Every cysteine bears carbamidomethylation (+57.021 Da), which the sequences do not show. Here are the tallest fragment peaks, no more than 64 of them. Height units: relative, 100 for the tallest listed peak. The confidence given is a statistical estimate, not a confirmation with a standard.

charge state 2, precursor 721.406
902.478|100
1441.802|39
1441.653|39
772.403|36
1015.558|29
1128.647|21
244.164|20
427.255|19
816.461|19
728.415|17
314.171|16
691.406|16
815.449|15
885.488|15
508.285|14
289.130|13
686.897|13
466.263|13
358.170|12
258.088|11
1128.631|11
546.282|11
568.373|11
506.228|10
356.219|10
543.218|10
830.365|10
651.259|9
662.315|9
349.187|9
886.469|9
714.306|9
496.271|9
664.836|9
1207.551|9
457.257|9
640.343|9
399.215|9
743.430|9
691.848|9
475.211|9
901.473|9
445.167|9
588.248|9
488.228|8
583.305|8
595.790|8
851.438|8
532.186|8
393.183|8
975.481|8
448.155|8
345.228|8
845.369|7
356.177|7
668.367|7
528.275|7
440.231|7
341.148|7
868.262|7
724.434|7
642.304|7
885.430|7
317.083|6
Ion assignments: y2 = 244.164, b3 = 314.171, int EIL = 356.219, y7-H2O^2 = 399.215, b4 = 427.255, y9^2 = 508.285, y5 = 568.373, y6 = 728.415, y7 = 815.449, y8 = 902.478, y9 = 1015.558, y10 = 1128.647, precursor = 1441.802
Candidate: AEILLSSCKPVPK, 0.99
Modified residues: only the fixed ones
Chemical formula: C64H112N16O19S
Protein's organism: Mus musculus
Precursor neutral mass: 1440.797 Da
Order taken from the database: A1-I3, K9-V11, P12-K13

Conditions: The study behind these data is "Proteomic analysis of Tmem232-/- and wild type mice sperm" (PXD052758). The origin of the sample is Mus musculus. Sample conditions: material: sperm from caudal epididymis; time: 8 weeks old; multiplexed genotypes: Tmem232 knockout and wild type. Enzyme used for proteolysis: trypsin. Spectra were acquired on timsTOF Pro. Fragment peaks have been charge-reduced to 1+ wherever their charge could be determined.